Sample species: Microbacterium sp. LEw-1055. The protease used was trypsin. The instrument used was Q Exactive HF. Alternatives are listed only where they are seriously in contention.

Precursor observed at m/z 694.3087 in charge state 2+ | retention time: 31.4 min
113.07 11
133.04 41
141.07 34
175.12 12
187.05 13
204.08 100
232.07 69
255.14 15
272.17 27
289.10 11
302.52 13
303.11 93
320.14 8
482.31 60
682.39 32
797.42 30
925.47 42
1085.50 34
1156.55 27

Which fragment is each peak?
175.12  y1 +R
272.17  y2 +P
482.31  y4 +PL
682.39  y6 +AE
797.42  y7 +D
925.47  y9 +GA
1085.50  y10 +C(cam)
1156.55  y11 +A
232.07  b2 +C(cam)A
303.11  b3 +A
255.14  y2-NH3
133.04  a1
204.08  a2
289.10  int AC(cam)G

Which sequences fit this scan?
C(cam)AAC(cam)GADAEPLPR
Certainty: 0.99
Next best: none close

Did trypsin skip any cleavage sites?
The peptide contains none.

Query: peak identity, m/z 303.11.
Peak at m/z 303.11, assigned b3: the first 3 residues (CAA), charge 1+.

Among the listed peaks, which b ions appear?
b2 and b3.